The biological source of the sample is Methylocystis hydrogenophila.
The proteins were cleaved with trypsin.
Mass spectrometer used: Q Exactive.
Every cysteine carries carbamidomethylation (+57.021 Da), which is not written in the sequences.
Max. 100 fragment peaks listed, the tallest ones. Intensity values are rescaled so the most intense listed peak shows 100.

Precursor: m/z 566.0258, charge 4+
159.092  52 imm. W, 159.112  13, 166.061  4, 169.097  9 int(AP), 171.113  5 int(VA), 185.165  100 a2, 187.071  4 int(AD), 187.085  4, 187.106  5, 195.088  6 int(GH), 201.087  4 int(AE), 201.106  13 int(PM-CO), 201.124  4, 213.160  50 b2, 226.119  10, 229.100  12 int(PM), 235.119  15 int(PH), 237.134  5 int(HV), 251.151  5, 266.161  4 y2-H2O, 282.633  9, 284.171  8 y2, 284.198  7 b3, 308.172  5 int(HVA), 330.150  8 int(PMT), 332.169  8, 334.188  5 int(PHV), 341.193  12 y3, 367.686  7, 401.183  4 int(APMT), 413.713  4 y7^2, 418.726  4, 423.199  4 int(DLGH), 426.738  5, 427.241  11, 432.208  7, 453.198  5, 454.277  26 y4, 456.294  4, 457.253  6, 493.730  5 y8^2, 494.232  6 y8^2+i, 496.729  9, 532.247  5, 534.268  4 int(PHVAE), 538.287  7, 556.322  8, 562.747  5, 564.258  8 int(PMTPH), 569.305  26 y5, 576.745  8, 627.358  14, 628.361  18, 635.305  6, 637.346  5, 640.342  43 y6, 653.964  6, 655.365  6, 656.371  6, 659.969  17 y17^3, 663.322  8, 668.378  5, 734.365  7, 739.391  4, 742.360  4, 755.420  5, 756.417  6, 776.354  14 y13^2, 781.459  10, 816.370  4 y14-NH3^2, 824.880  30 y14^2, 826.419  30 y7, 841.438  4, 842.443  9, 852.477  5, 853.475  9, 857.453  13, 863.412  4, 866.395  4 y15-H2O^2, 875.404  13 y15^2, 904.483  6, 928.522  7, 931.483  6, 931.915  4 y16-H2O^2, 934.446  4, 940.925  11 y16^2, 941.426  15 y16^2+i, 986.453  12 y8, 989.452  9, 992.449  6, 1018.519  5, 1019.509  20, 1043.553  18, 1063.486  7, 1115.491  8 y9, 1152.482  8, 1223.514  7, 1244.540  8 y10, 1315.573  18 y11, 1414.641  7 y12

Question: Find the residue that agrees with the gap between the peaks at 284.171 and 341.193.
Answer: For a gap of 57.022, the match is glycine (G), with residue mass 57.021.

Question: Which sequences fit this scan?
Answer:
1. LVAPMTPHVAEECWADLGHK (prob. 99%)
Probable co-eluting peptide: IHVFSAWPQAVANPR, charge 3, m/z 564.97; its peaks: b2 251.151, y4 457.253, y5 556.322, y6 627.358, y7 755.420, b7 841.438